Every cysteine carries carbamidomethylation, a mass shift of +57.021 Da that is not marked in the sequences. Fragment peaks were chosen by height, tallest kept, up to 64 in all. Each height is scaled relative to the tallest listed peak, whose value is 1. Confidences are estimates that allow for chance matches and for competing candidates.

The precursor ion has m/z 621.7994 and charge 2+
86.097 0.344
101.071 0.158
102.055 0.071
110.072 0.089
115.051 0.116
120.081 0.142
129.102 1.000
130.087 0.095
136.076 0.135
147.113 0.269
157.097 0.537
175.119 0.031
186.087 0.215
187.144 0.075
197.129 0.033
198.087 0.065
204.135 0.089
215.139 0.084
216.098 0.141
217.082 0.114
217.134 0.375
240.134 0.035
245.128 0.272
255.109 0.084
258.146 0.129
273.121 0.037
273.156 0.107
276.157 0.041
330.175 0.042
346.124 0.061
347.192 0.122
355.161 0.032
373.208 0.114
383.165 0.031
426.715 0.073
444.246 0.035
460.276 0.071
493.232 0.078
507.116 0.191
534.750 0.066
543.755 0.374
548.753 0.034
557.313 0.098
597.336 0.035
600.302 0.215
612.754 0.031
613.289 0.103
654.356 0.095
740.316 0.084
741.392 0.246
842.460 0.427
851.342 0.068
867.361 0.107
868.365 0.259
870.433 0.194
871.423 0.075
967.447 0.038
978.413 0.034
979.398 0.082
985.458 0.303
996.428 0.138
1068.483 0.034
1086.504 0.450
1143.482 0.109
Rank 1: (+43.01)-ITDESGHLAEK
Confidence: 0.99
Share of listed intensity explained: 54% | Bond coverage: 10 of 10 | Observed mass: 1241.584 Da
Annotated peaks:
129.102  a1
157.097  b1
1086.504  y10
543.755  y10²⁺
86.097  imm(L/I)
985.458  y9
147.113  y1
741.392  y7
870.433  y8
258.146  b2
347.192  y3
217.082  internal-TD
613.289  precursor-NH3²⁺
130.087  y1-NH3
654.356  y6
110.072  imm(H)
493.232  y9²⁺
426.715  y8-H2O²⁺
102.055  imm(E)
460.276  y4
534.750  y10-H2O²⁺
346.124  internal-TDE
276.157  y2
967.447  b9
597.336  y5
240.134  b2-H2O
548.753  b10²⁺
355.161  b3-H2O
383.165  b7-H2O²⁺

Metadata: Sample origin: Homo sapiens. Conditions of this sample: strain: U2OS; treatment: untreated; time: 0 h; extract: His10-SUMO-2 conjugate purification (denaturing). Digestion: trypsin. Fragmentation used: HCD.